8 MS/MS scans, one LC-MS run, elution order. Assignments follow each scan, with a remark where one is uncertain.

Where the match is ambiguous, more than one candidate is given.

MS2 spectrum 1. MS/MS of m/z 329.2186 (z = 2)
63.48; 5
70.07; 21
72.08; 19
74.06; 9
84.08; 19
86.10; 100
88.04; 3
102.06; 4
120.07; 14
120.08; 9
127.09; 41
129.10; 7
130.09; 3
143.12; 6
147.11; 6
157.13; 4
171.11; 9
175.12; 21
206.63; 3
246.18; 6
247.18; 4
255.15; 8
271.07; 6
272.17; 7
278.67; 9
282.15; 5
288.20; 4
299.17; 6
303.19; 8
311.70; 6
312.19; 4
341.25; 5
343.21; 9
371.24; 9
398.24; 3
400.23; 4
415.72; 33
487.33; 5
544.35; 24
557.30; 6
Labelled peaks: y1 = 147.11; y2 = 246.18; y5 = 487.33; y6 = 544.35; b2 = 171.11; y1-H2O = 129.10; y1-NH3 = 130.09; a2 = 143.12; internal GAAV = 299.17; Imm-V = 72.08; Imm-K-NH3 = 84.08; Imm-L/I = 86.10
Sequence: LGAAVVK
Assignment confidence: 0.50

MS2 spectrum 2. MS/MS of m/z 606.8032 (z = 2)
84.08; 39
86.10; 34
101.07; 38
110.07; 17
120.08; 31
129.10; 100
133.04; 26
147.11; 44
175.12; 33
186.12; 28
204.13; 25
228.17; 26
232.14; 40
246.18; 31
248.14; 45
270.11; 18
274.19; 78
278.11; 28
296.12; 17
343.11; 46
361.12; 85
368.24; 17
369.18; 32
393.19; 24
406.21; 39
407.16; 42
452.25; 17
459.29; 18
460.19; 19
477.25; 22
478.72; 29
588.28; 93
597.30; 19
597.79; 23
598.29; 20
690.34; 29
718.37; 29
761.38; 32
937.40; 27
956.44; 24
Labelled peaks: nothing assigned
Sequence: no reliable match

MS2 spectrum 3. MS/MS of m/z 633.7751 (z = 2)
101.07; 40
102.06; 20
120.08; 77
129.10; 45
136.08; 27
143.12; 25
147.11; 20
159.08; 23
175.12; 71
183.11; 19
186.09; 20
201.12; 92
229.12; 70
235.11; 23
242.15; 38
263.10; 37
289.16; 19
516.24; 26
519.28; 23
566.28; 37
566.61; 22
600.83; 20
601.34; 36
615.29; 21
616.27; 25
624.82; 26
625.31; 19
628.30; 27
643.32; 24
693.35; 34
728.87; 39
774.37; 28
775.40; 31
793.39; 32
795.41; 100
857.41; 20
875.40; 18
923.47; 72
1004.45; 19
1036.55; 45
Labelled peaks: nothing assigned
Sequence: unidentified

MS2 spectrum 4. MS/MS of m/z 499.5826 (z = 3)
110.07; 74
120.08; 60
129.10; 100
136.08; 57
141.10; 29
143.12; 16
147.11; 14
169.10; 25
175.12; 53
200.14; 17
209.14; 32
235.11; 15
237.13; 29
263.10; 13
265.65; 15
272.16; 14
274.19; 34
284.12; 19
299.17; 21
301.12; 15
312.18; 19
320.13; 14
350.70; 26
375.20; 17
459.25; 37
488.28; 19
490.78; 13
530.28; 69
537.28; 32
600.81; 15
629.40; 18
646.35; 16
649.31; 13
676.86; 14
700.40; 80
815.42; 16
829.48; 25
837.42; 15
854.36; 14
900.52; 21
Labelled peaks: y1 = 175.12; y2 = 312.18; y3 = 459.25; y4 = 530.28; y4²⁺ = 265.65; y6 = 700.40; y6²⁺ = 350.70; y7 = 815.42; y11²⁺ = 649.31; b2 = 200.14; b8 = 854.36; internal DGF = 320.13; Imm-H = 110.07; Imm-F = 120.08; Imm-Y = 136.08
Sequence: AKDGFYDGLAFHR
Assignment confidence: 0.99
PTMs: none
Cleavage: one end was not made by the enzyme

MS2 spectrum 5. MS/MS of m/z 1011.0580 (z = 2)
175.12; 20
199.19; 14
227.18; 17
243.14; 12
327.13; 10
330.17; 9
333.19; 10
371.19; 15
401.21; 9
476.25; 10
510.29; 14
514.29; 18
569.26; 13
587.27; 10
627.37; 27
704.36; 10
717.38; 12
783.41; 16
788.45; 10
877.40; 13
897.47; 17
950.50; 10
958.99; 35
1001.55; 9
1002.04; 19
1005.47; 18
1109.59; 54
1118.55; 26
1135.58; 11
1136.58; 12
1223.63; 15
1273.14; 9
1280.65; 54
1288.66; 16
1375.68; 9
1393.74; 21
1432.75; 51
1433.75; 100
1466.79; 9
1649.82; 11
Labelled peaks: y6 = 788.45; y9 = 1109.59; y10 = 1223.63; y11 = 1280.65; y12 = 1393.74; y14²⁺ = 783.41; y16²⁺ = 897.47; b6 = 627.37; precursor-H2O²⁺ = 1001.55; precursor-NH3²⁺ = 1002.04; internal LDT = 330.17; internal LDTA = 401.21
Sequence: LILDTAIGNPSHC(cam)LNLLR selected as M+1
Assignment confidence: 0.90
PTMs: carbamidomethylation on C13

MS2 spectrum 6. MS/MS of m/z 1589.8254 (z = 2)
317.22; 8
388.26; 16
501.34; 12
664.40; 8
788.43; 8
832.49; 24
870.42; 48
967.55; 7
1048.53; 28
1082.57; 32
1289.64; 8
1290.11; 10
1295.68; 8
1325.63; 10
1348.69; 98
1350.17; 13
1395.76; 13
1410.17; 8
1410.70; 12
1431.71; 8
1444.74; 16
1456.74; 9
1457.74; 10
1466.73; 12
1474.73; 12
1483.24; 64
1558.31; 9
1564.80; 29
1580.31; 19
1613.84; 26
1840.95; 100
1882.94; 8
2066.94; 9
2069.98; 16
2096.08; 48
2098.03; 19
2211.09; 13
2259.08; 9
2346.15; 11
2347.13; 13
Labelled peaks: y3 = 317.22; y4 = 388.26; y5 = 501.34; y6 = 664.40; y8 = 832.49; y14 = 1613.84; y17 = 1882.94; y19 = 2096.08; y19²⁺ = 1048.53; y20 = 2211.09; y25²⁺ = 1348.69; b28-NH3²⁺ = 1457.74; precursor-NH3²⁺ = 1580.31
Sequence: LVPGNGTITIN(deam)GRPGDNYLNYNPAYIAAVK selected as M+2
Assignment confidence: 0.90
PTMs: deamidation on N11

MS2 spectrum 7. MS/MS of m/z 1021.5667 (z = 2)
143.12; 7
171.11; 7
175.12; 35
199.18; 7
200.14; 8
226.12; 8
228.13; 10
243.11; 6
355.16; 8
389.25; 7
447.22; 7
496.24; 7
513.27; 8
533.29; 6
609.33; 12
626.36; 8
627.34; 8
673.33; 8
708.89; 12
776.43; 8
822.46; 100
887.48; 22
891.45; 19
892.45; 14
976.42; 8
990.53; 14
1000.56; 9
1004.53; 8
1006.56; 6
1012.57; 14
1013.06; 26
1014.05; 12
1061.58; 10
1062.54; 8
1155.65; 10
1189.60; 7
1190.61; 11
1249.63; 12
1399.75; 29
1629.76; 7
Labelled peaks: y1 = 175.12; y4 = 533.29; y8 = 887.48; y12²⁺ = 708.89; y14²⁺ = 822.46; b2 = 171.11; b5 = 513.27; b6 = 626.36; b10 = 1155.65; y10-NH3 = 1189.60; y12-NH3 = 1399.75; b5-NH3 = 496.24; b6-NH3 = 609.33; a2 = 143.12; precursor-H2O²⁺ = 1012.57; precursor-NH3²⁺ = 1013.06; internal NL-CO = 200.14; internal NL = 228.13
Sequence: GLIN(deam)NLPLYRPGISPNFR
Assignment confidence: 0.90
PTMs: deamidation on N4

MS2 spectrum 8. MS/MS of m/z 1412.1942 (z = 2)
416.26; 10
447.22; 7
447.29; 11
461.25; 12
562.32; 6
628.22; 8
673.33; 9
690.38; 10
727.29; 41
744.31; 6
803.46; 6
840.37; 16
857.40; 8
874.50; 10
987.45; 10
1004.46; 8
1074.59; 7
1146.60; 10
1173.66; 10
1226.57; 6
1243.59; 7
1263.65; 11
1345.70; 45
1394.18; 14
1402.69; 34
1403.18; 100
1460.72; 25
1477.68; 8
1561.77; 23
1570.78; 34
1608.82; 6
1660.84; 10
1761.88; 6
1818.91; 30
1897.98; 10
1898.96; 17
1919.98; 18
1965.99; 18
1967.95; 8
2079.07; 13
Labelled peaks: y4 = 447.29; y5 = 562.32; y6 = 690.38; y7 = 803.46; y8 = 874.50; y10 = 1074.59; y11 = 1173.66; y13 = 1345.70; y14 = 1460.72; y15 = 1561.77; y16 = 1660.84; y17 = 1761.88; y18 = 1818.91; y19 = 1965.99; y20 = 2079.07; y22²⁺ = 1146.60; b7 = 744.31; b8 = 857.40; b9 = 1004.46; b14 = 1477.68; b6-NH3 = 628.22; b7-NH3 = 727.29; b8-NH3 = 840.37; b9-NH3 = 987.45; b12-H2O = 1243.59; precursor-H2O²⁺ = 1402.69; precursor-NH3²⁺ = 1403.18
Sequence: QTGEDNVLFGTVTN(deam)GDVAEAIQDATKK selected as M+1
Assignment confidence: 0.90
PTMs: deamidation on N14

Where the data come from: Sample details: organism: Synechococcus; treatment: cyanophage infection. Proteolytic enzyme: trypsin. Setup: Q Exactive, HCD.